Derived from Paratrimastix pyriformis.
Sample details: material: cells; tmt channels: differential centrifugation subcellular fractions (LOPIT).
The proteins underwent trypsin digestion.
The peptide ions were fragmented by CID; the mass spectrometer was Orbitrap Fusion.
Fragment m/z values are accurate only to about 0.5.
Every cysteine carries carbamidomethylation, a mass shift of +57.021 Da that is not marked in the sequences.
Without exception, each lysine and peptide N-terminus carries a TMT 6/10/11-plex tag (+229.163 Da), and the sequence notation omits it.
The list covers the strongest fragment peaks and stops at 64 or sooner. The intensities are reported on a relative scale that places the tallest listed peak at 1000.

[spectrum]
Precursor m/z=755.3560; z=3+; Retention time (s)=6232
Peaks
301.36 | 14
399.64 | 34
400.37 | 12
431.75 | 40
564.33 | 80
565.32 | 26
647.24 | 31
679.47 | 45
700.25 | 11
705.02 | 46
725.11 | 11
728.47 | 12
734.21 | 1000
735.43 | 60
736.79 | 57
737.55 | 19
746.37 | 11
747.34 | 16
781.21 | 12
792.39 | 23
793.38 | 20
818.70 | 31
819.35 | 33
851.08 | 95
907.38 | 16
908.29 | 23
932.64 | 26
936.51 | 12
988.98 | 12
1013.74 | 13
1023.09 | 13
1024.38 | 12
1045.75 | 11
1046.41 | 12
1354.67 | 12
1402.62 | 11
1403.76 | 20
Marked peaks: y4+ 564.33; y6+ +ID 792.39; y11+ 1402.62; b4+ 747.34; b5++ +D 431.75; b10++ 736.79; b12++ +ID 851.08; b13++ +Y 932.64; y4+ 13C 565.32
Proposed sequence: VM[Oxidation]RDDYGCDDIDYLLR
Match probability: 0.99
Alternatives: n/a
Modified residues: oxidation on M2 | Chemical formula: C93[13C]4H151N24[15N]O33S2 | Share of listed intensity explained: 19% | Backbone bonds with an ion: 5 of 15 | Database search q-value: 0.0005 | Neutral mass: 2263.046 Da